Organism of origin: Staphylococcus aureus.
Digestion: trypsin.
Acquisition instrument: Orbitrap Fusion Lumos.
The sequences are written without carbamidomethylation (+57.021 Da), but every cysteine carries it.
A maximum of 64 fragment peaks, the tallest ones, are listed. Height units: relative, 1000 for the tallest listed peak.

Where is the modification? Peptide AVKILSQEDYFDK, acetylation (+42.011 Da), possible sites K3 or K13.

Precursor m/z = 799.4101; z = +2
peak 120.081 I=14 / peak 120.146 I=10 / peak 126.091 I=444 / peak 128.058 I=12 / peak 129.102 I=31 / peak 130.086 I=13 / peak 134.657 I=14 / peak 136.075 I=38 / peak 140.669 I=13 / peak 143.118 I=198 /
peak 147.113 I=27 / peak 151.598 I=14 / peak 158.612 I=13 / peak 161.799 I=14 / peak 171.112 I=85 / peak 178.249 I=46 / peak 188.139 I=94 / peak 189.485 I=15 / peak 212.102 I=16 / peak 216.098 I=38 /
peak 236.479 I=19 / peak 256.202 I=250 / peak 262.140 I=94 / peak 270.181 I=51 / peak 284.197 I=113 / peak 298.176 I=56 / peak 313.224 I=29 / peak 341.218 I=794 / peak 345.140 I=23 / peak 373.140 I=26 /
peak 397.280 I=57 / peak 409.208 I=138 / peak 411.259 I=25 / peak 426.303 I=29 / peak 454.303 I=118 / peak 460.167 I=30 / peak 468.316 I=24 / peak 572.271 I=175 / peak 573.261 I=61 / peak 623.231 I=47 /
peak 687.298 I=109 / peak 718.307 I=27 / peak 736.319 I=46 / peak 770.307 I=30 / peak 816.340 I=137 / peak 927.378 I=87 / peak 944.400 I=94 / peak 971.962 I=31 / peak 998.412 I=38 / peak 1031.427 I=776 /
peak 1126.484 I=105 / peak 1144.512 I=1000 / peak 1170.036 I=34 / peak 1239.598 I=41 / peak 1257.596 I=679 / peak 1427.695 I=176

K3, not K13, is consistent with b3 at 341.218, y8 at 1031.427 and y9 at 1144.512. Site = K3; peptide = AVK[Acetyl]ILSQEDYFDK.

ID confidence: probable
Fragment assignments:
| m/z | ion |
|---|---|
| 147.113 | y1 |
| 262.140 | y2 |
| 409.208 | y3 |
| 572.271 | y4 |
| 687.298 | y5 |
| 816.340 | y6 |
| 944.400 | y7 |
| 1031.427 | y8 |
| 1144.512 | y9 |
| 1257.596 | y10 |
| 1427.695 | y11 |
| 171.112 | b2 |
| 341.218 | b3 |
| 454.303 | b4 |
| 129.102 | y1-H2O |
| 130.086 | y1-NH3 |
| 927.378 | y7-NH3 |
| 1239.598 | y10-H2O |
| 143.118 | a2 |
| 313.224 | a3 |
| 216.098 | internal-SQ |
| 256.202 | internal-K[Acetyl]I-CO |
| 270.181 | internal-VK[Acetyl] |
| 284.197 | internal-K[Acetyl]I |
| 345.140 | internal-SQE |
| 397.280 | internal-K[Acetyl]IL |
| 460.167 | internal-SQED |
| 120.081 | F immonium |
| 126.091 | K(ac)-NH3 immonium |
| 136.075 | Y immonium |